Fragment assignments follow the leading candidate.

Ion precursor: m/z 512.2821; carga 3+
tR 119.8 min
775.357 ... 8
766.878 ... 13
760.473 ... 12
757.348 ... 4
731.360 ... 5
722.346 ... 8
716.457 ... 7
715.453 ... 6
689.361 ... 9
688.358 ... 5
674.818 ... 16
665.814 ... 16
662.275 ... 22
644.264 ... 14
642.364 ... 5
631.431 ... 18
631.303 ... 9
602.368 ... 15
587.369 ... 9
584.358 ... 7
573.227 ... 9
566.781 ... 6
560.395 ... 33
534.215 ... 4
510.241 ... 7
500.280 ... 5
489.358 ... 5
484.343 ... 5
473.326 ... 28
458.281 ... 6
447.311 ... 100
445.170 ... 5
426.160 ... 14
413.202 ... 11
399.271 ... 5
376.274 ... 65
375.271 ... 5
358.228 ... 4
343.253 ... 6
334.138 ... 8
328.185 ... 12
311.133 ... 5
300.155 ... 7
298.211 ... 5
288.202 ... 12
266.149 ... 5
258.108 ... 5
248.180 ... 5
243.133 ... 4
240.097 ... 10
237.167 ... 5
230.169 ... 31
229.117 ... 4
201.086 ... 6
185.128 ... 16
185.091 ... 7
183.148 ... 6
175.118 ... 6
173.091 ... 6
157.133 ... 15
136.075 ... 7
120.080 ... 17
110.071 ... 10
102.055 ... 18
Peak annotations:
376.27  y1
447.31  y2
560.40  y3
631.43  y4
760.47  y5
258.11  b2
662.28  b6
775.36  b7
240.10  b2-H2O
311.13  b3-H2O
426.16  b4-H2O
573.23  b5-H2O
644.26  b6-H2O
757.35  b7-H2O
102.06  a1
157.13  int. AI-CO
173.09  int. EA-CO
185.13  int. AI
201.09  int. EA
243.13  int. IE
334.14  int. ADF
120.08  imm(F)
230.17  intact tag
Top candidate: EQADFAIEALAK(+229.16)
Estimated probability: 50%
Alternatives: EQADFALEALAK(+229.16) (prob. 50%)

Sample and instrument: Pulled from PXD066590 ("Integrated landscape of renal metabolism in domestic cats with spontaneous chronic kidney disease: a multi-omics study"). The sample was sourced from Felis catus. Recorded for this sample: material: kidney cortex. Enzymatic digestion was performed using trypsin. Spectrometer: Orbitrap Fusion Lumos.